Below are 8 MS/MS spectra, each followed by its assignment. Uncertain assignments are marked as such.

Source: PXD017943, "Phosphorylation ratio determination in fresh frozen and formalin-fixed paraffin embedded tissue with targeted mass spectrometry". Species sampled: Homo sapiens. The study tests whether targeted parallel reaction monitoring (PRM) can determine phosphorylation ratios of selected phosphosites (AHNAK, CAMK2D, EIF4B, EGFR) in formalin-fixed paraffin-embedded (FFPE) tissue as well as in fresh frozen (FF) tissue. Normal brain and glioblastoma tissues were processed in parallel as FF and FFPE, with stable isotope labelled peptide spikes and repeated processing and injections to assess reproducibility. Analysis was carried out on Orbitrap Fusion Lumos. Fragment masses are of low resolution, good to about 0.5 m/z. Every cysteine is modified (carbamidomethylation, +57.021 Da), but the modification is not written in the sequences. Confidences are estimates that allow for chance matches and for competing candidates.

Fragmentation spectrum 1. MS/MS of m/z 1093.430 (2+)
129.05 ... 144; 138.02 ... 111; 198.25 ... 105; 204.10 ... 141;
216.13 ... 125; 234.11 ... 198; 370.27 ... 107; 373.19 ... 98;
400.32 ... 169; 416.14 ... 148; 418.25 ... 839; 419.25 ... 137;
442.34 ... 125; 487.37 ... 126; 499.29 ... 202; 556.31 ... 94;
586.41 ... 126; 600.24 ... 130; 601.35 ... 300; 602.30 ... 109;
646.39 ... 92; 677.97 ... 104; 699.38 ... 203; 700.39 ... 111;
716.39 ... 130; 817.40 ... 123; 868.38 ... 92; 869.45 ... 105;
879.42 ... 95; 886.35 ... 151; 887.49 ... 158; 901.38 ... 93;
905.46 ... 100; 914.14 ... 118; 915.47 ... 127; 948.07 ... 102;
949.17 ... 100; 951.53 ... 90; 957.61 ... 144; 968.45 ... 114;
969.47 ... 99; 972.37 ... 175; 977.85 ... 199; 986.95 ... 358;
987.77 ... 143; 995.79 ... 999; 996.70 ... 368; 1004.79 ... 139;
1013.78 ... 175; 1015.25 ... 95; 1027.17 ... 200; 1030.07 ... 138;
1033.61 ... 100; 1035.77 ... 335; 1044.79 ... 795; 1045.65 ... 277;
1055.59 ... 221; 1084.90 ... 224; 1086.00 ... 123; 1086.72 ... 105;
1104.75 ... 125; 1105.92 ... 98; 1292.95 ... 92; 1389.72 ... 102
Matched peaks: 129.05 = b2, 216.13 = b3, 234.11 = y2, 416.14 = b5, 418.25 = y4, 419.25 = y4 iso1, 499.29 = b6-H2O, 601.35 = y6-H3PO4, 602.30 = y6-H3PO4 iso1, 646.39 = b7, 699.38 = y6, 700.39 = y6 iso1, 716.39 = y7-H3PO4, 817.40 = y8-H3PO4, 901.38 = y17-H3PO4²⁺, 905.46 = b10, 915.47 = y8, 1033.61 = b11, 1044.79 = p-H3PO4²⁺
Peptide matches:
1. AGSAETESATKAS[+79.9663]TDNS[+79.9663]PSSK (confidence 0.90)
2. AGSAETESATKAST[+79.9663]DNS[+79.9663]PSSK (confidence 0.05)
Same sequence; the site is what is uncertain.
Observed mass: 2184.845 Da

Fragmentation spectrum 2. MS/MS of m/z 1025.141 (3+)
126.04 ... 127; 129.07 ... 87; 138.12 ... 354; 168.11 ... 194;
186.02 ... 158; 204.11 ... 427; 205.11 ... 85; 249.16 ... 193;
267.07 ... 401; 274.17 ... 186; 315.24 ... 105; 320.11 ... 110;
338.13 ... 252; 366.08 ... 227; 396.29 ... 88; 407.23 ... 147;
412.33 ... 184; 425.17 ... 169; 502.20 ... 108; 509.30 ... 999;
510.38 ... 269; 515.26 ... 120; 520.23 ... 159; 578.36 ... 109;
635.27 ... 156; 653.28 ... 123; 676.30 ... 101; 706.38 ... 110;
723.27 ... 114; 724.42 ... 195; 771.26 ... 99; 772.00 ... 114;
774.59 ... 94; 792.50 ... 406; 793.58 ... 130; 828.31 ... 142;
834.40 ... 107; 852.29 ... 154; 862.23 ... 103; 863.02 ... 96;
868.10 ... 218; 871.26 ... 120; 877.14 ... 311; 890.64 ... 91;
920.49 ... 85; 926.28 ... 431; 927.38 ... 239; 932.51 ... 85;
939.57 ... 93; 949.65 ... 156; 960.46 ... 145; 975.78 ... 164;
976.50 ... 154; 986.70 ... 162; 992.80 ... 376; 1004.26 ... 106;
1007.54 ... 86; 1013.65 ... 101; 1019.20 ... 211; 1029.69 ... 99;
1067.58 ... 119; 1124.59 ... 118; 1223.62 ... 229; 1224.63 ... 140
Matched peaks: 129.07 = y1-H2O, 249.16 = b2-H2O, 267.07 = b2, 315.24 = y3, 320.11 = b3-H2O, 338.13 = b3, 407.23 = b4-H2O, 412.33 = y4, 425.17 = b4, 509.30 = y5, 510.38 = y5 iso1, 520.23 = b5-H2O, 578.36 = y6-H3PO4, 635.27 = b6-H2O, 653.28 = b6, 676.30 = y6, 724.42 = b7, 834.40 = b8-H2O, 852.29 = b8, 877.14 = y17-H3PO4²⁺ or y16²⁺, 926.28 = y17²⁺, 932.51 = y8, 939.57 = b20²⁺, 992.80 = p-H3PO4³⁺, 1004.26 = y19²⁺, 1029.69 = y9, 1124.59 = b12, 1223.62 = b13, 1224.63 = b13 iso1
Peptide matches:
1. EHASIDAQSGAGVPNPSTSAS[+79.9663]PKKS[+79.9663]PPPAK (confidence 0.60)
2. EHASIDAQSGAGVPNPSTS[+79.9663]ASPKKS[+79.9663]PPPAK (confidence 0.15)
3. EHASIDAQSGAGVPNPS[+79.9663]TSASPKKS[+79.9663]PPPAK (confidence 0.15)
4. EHASIDAQSGAGVPNPST[+79.9663]SASPKKS[+79.9663]PPPAK (confidence 0.10)
Same sequence; the site is what is uncertain.
Observed mass: 3072.401 Da

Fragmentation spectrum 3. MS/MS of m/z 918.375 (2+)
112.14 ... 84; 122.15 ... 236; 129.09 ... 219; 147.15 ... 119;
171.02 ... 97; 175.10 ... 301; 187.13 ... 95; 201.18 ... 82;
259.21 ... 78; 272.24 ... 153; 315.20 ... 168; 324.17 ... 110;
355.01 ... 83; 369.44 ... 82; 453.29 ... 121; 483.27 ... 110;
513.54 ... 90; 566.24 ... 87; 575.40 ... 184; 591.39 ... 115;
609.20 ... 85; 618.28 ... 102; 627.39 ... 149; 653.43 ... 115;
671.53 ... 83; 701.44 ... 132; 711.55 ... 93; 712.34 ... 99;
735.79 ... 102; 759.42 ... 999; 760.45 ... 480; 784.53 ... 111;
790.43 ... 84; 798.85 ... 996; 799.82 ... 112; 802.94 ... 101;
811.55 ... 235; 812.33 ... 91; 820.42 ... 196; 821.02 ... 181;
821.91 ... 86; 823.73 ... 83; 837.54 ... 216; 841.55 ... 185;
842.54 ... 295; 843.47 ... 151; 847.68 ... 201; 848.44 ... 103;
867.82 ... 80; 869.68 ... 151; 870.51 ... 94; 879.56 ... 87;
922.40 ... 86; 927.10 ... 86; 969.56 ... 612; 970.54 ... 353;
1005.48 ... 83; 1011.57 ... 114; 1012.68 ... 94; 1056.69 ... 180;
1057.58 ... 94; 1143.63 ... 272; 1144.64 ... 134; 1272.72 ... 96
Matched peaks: 175.10 = y1, 272.24 = y2-H2O, 575.40 = y5, 759.42 = y7, 760.45 = y7 iso1, 784.53 = y14²⁺, 869.68 = p-H3PO4²⁺, 969.56 = y9, 970.54 = y9 iso1, 1056.69 = y10, 1057.58 = y10 iso1, 1143.63 = y11, 1144.64 = y11 iso1, 1272.72 = y12
Peptide matches:
1. TS[+79.9663]S[+79.9663]KESSPIPSPTSDR (confidence 0.65)
2. T[+79.9663]SS[+79.9663]KESSPIPSPTSDR (confidence 0.25)
Same sequence; the site is what is uncertain.
Observed mass: 1834.735 Da

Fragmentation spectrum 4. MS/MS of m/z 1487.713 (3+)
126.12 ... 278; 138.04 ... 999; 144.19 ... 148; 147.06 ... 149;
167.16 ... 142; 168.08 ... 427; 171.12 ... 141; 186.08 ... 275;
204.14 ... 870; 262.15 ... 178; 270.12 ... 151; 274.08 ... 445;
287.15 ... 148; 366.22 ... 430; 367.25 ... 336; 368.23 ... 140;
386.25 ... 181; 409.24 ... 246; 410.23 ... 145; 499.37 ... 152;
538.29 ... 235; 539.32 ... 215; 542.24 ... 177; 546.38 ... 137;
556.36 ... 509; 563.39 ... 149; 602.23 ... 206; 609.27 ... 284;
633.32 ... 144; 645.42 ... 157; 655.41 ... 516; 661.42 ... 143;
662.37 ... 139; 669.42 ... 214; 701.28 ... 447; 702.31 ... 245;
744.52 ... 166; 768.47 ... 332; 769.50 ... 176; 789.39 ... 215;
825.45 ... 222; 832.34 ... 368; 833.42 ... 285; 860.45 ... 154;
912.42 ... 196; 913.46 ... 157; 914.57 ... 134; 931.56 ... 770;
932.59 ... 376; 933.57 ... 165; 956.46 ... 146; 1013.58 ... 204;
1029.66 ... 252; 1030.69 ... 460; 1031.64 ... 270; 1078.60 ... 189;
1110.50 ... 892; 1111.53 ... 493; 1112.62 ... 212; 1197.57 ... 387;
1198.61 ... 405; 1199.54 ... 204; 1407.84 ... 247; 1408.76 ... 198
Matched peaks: no assignments
Peptide matches: no peptide assigned
Observed mass: 4460.117 Da

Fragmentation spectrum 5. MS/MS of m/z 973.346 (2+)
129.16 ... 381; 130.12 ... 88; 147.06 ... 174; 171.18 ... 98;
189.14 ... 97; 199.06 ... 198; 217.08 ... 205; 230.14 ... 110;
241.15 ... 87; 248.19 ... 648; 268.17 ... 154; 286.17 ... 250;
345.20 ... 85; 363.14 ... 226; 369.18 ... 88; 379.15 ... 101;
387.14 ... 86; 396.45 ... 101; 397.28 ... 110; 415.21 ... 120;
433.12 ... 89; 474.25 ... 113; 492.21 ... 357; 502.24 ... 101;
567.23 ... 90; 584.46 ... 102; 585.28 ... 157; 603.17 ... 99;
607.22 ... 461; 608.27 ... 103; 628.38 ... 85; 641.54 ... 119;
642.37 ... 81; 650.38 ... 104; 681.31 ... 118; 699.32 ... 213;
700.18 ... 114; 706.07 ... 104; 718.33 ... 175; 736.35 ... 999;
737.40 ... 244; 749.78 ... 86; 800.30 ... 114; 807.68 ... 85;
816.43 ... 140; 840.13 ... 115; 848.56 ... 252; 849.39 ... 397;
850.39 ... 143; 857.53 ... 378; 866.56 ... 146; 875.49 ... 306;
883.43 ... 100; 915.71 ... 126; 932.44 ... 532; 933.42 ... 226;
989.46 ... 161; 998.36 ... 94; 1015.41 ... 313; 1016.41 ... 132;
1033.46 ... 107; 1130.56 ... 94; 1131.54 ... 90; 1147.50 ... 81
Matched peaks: 129.16 = y1-H2O, 147.06 = y1, 189.14 = a2, 199.06 = b2-H2O, 217.08 = b2, 230.14 = y2-H2O, 248.19 = y2, 286.17 = b3-H2O, 345.20 = y3-H2O, 363.14 = y3, 415.21 = b4-H2O, 433.12 = b4, 474.25 = y4-H2O, 492.21 = y4, 502.24 = b5-H3PO4, 603.17 = b6-H3PO4, 607.22 = y5, 608.27 = y5 iso1, 718.33 = y6-H2O, 736.35 = y6, 737.40 = y6 iso1, 816.43 = y14-H3PO4²⁺, 849.39 = y7, 850.39 = y7 iso1, 1033.46 = y9-H3PO4, 1147.50 = y10-H3PO4
Peptide matches:
1. ESSES[+79.9663]TNT[+79.9663]TIEDEDTK (confidence 0.30)
2. ESSES[+79.9663]TNTT[+79.9663]IEDEDTK (confidence 0.25)
3. ESSEST[+79.9663]NT[+79.9663]TIEDEDTK (confidence 0.15)
4. ESSEST[+79.9663]NTT[+79.9663]IEDEDTK (confidence 0.10)
5. none of these (confidence 0.20)
Same sequence; the site is what is uncertain.
Observed mass: 1944.677 Da

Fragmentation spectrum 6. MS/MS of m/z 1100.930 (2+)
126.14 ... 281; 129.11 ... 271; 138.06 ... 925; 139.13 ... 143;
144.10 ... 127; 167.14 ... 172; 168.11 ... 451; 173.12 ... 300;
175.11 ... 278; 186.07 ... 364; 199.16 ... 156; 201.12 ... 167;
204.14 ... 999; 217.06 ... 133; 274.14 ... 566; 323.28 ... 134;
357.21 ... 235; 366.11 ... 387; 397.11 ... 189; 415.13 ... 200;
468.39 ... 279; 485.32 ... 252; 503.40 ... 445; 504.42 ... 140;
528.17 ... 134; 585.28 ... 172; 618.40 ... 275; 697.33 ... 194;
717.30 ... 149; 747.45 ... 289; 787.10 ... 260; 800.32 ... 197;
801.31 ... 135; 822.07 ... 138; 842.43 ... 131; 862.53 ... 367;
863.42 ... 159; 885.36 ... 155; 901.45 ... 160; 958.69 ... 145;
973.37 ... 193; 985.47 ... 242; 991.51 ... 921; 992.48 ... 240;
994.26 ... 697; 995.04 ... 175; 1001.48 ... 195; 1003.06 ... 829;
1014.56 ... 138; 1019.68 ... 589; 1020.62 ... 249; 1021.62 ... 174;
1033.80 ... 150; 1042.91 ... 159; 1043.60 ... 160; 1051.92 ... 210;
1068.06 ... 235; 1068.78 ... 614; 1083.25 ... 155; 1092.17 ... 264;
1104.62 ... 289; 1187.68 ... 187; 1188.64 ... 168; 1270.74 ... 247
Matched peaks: 175.11 = y1, 199.16 = b2-H2O, 217.06 = b2, 274.14 = y2, 366.11 = b3-H2O, 415.13 = b4-H3PO4, 485.32 = y4-H2O, 503.40 = y4, 504.42 = y4 iso1, 618.40 = y5, 717.30 = b7-H3PO4, 747.45 = y6, 862.53 = y7, 863.42 = y7 iso1, 991.51 = y8, 992.48 = y8 iso1, 1051.92 = p-H3PO4²⁺, 1092.17 = p-H2O²⁺, 1104.62 = y9, 1187.68 = y10-H3PO4, 1188.64 = y10-H3PO4 iso1
Peptide matches:
1. ESS[+79.9663]ESTNTT[+79.9663]IEDEDTKVR (confidence 0.30)
2. ESSES[+79.9663]TNTT[+79.9663]IEDEDTKVR (confidence 0.15)
3. ESS[+79.9663]ESTNT[+79.9663]TIEDEDTKVR (confidence 0.15)
4. ESS[+79.9663]EST[+79.9663]NTTIEDEDTKVR (confidence 0.10)
5. none of these (confidence 0.30)
Same sequence; the site is what is uncertain.
Observed mass: 2199.845 Da

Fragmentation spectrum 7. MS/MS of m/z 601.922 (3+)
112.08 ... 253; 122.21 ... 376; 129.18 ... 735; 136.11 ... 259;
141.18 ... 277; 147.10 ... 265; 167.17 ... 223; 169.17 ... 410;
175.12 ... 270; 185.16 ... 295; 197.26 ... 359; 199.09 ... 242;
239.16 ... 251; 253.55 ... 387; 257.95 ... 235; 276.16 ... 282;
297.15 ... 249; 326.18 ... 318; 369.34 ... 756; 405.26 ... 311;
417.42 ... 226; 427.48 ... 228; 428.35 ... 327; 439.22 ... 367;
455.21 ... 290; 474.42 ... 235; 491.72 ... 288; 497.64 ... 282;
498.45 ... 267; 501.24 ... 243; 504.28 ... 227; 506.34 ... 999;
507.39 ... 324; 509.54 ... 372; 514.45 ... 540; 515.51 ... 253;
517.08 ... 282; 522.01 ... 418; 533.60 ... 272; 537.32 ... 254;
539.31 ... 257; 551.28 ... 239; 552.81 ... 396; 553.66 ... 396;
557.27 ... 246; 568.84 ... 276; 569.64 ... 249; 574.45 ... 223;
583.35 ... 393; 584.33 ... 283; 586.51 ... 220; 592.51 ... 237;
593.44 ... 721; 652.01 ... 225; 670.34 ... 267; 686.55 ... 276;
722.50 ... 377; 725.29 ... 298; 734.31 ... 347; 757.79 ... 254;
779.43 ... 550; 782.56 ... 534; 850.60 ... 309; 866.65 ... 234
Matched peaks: 175.12 = y1, 239.16 = b2, 257.95 = b5²⁺, 326.18 = b3, 504.28 = b10-H2O²⁺, 506.34 = y4, 507.39 = y4 iso1, 514.45 = b5, 557.27 = b12-H3PO4²⁺, 583.35 = b6-H2O, 593.44 = y5, 670.34 = b7-H3PO4, 722.50 = y6, 779.43 = y7
Peptide matches:
1. THSTSSS[+79.9663]LGSGESPFSR (confidence 0.40)
2. THSTSSSLGS[+79.9663]GESPFSR (confidence 0.15)
3. THSTSS[+79.9663]SLGSGESPFSR (confidence 0.15)
4. THSTS[+79.9663]SSLGSGESPFSR (confidence 0.15)
Same sequence; the site is what is uncertain.
Observed mass: 1802.744 Da

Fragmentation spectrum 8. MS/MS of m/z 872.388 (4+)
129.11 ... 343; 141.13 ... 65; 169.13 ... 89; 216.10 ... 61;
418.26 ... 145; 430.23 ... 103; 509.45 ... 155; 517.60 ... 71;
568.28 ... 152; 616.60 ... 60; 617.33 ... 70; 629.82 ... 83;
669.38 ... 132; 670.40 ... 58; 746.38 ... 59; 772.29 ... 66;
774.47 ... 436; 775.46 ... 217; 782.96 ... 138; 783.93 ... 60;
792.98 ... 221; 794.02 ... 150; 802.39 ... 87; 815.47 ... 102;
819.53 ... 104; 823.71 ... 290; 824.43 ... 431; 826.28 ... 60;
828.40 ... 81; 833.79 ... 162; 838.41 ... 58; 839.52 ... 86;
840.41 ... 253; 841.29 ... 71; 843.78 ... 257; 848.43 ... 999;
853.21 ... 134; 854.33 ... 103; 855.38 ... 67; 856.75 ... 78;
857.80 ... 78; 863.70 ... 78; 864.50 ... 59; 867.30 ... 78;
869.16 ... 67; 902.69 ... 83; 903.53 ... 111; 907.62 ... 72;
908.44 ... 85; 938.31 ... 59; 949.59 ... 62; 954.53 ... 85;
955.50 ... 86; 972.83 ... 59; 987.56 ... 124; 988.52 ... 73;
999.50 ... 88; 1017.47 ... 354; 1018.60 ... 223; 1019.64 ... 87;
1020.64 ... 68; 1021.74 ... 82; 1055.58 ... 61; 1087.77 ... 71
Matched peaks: no assignments
Peptide matches: unidentified
Observed mass: 3485.523 Da